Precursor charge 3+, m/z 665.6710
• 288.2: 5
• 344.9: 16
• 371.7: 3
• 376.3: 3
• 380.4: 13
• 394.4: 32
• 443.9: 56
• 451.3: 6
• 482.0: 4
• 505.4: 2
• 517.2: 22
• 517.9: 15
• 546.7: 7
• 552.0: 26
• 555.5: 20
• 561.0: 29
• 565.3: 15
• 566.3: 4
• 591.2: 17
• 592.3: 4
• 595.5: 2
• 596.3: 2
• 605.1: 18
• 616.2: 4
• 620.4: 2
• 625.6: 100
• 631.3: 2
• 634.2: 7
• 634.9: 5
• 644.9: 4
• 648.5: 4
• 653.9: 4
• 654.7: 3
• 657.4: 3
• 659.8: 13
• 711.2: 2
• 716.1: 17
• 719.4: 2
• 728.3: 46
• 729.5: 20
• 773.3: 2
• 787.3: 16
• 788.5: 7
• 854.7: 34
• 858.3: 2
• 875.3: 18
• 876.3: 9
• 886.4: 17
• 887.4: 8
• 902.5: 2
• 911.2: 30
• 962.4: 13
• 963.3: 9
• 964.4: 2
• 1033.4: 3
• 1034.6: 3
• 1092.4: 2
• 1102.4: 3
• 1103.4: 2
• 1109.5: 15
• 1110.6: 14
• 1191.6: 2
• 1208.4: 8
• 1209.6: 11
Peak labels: 288.2 (y2 +LR); 451.3 (y3 +Y); 565.3 (y4 +N); 728.3 (y5 +Y); 875.3 (y6 +F); 962.4 (y7 +S); 1109.5 (y8 +F); 555.5 (y8(2+)); 1208.4 (y9 +V); 605.1 (y9(2+)); 591.2 (b3 +(tmt)-SC(cam)N); 787.3 (b5 +PV); 394.4 (b5(2+)); 886.4 (b6 +V); 443.9 (b6(2+)); 1033.4 (b7 +F); 517.2 (b7(2+)); 561.0 (b8(2+) +S); 634.2 (b9(2+) +F); 716.1 (b10(2+) +Y); 854.7 (b12(2+) +NY); 911.2 (b13(2+) +L); 711.2 (y5-NH3); 552.0 (b8-H2O(2+)); 625.6 (b9-H2O(2+)); 659.8 (p-H2O(3+)); 566.3 (y4 isotope); 592.3 (b3 isotope); 729.5 (y5 isotope); 788.5 (b5 isotope); 876.3 (y6 isotope); 887.4 (b6 isotope); 963.3 (y7 isotope)
Match: (tmt)-SC(cam)NPVVFSFYNYLR
Conf.: near certain
Competing matches: none close
Elemental formula: C90[13C]4H136N21[15N]O24S; Precursor mass error: -0.6 ppm; Matched intensity: 82%; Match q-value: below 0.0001; Observed mass: 1993.991 Da; Order not shown by the fragments: S1-N3, P4-V5

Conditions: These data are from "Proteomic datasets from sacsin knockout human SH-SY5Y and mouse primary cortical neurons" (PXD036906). This one is from Mus musculus. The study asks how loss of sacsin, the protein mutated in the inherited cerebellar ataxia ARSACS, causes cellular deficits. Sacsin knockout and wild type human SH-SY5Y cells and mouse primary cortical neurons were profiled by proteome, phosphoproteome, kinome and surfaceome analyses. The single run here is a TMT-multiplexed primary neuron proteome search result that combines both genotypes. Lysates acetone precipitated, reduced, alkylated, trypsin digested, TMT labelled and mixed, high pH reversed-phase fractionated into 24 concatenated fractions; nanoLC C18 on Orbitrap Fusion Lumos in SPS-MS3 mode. Protein digestion was performed with trypsin. Fragmentation type: CID. The fragment scans are low resolution (about ±0.5 m/z).